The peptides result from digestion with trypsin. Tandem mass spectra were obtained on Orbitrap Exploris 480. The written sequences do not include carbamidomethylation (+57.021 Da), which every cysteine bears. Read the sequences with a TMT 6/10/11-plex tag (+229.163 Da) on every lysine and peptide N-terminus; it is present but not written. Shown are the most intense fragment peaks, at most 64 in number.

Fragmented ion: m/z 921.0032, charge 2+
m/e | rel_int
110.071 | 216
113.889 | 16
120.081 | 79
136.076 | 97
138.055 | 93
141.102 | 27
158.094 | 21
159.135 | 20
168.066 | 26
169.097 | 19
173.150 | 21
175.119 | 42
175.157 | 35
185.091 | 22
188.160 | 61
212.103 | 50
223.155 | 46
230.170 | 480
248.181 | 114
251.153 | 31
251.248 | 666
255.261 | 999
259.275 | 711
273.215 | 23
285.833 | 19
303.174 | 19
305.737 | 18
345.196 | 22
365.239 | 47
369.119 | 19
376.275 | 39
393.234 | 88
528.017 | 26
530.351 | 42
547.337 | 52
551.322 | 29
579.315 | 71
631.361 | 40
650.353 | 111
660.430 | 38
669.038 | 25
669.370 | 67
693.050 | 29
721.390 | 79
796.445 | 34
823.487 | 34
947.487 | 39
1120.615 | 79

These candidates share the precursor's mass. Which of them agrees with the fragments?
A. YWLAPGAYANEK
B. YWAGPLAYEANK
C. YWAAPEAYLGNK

Which one? C, YWAAPEAYLGNK.

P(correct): 99%
Peak assignments: 376.275 is y1, 547.337 is y3, 660.430 is y4, 823.487 is y5, 1120.615 is y8, 393.234 is b1, 579.315 is b2, 650.353 is b3, 721.390 is b4, 947.487 is b6, 365.239 is a1, 551.322 is a2, 136.076 is immonium Y, 230.170 is tag ion